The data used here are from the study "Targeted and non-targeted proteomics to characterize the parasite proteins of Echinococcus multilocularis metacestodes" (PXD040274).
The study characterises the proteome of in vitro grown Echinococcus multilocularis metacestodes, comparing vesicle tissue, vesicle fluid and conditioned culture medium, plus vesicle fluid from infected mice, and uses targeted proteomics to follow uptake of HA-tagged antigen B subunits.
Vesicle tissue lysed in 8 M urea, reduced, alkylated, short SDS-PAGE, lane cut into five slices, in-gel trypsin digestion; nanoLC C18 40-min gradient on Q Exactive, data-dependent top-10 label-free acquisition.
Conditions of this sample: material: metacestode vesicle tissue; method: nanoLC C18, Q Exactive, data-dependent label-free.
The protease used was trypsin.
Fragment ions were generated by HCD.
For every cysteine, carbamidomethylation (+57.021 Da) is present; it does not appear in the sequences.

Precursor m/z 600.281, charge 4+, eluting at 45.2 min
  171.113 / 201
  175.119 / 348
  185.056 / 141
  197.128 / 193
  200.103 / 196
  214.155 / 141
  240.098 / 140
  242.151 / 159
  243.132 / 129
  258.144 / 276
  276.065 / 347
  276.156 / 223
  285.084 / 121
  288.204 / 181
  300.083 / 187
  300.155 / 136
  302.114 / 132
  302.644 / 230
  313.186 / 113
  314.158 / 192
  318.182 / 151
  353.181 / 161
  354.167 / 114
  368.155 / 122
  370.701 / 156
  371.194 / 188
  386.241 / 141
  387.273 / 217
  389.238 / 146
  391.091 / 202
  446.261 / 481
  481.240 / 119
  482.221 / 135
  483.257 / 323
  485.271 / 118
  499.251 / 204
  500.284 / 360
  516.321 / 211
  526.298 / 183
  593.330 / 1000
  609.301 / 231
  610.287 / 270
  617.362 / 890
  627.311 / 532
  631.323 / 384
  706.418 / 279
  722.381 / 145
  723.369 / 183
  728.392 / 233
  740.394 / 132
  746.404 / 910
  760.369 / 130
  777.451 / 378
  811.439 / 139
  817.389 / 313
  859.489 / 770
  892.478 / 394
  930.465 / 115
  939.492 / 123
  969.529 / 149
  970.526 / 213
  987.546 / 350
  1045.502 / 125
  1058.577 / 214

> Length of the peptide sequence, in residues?
Number of residues: 21.

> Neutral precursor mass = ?
A neutral mass of 2397.095 Da follows from (m/z − 1.00728) × 4.

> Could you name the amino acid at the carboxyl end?
K, lysine.

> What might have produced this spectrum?
#1 KGSINMEGLDCDWDAIFGLEK, probability 99%

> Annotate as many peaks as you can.
mz,ion
258.14,y2-H2O+
276.16,y2+
300.16,int. EGL
318.18,int. IFG
386.24,b4+
389.24,y3+
391.09,int. DCD
446.26,y4+
483.26,b5-NH3+
500.28,b5+
593.33,y5+
631.32,b6+
706.42,y6+
760.37,b7+
777.45,y7+
817.39,b8+
892.48,y8+
930.47,b9+
1045.50,b10+

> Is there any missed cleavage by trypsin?
The missed-cleavage count is 1, with no cut after K1.

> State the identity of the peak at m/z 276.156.
The peak at m/z 276.156 is the ion y2+, which here means the last 2 residues (EK), charge 1+.